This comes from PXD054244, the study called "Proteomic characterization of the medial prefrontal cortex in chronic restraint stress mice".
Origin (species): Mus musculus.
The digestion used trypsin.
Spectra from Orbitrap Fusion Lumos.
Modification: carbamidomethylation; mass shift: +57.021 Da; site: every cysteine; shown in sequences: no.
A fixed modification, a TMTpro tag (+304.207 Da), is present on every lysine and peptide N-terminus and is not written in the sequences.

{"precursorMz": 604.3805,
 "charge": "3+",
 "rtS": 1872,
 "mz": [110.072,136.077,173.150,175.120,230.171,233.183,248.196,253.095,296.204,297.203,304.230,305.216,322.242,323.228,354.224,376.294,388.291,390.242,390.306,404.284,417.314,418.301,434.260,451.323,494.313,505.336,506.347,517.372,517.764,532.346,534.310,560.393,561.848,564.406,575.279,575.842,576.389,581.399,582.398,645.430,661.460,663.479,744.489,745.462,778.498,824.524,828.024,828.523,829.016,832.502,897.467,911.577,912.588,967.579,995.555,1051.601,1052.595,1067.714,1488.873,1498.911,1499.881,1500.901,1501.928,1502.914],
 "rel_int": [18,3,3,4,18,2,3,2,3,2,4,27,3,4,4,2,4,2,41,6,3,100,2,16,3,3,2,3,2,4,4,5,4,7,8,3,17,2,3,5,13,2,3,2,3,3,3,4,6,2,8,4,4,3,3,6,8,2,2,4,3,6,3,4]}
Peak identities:
451.323 → y1
564.406 → y2
661.460 → y3
824.524 → y4
494.313 → b3^2+
575.842 → b4^2+
136.077 → immonium Y
305.216 → intact tag
Possible peptides: {"KYSYPLK": "90%"}
Calculated monoisotopic mass: 1810.1174 Da
Residues the ladder does not order: K1-S3